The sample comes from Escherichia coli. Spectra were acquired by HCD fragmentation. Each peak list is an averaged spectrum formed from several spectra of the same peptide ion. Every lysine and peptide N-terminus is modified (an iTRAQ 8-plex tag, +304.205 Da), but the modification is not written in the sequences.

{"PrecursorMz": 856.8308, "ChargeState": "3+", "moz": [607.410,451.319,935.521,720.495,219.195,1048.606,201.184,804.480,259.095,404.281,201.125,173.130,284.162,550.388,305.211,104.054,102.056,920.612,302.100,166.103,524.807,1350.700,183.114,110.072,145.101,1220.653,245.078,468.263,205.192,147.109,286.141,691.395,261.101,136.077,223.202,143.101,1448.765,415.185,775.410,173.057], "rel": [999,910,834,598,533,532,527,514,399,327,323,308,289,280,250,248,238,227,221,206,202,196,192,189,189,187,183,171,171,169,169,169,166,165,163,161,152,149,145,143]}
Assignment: VGETLMIGDEVTVTVLGVK
Assignment confidence: 0.99
Mods: only the fixed ones; Chemical formula: C100[13C]14H198N26[15N]2O35S; Matched intensity: 67%; Backbone bonds with an ion: 12 of 18; From protein: Carbon storage regulator (csrA, P69913); Order not shown by the fragments: G2-T4, G8-D9, E10-V11, T12-V13, T14-V15
Fragment matches: 102.056 (imm(E)) | 104.054 (imm(M)) | 173.057 (GD internal) | 173.130 (VT-CO internal) | 183.114 (VT-H2O internal) | 201.125 (VT internal) | 245.078 (DE internal) | 286.141 (IGD internal) | 302.100 (GDE internal) | 305.211 (tag ion) | 404.281 (b1) | 415.185 (IGDE internal) | 451.319 (y1) | 550.388 (y2) | 607.410 (y3) | 691.395 (b4) | 720.495 (y4) | 804.480 (b5) | 920.612 (y6) | 935.521 (b6) | 1048.606 (b7) | 1220.653 (b9) | 1448.765 (b11)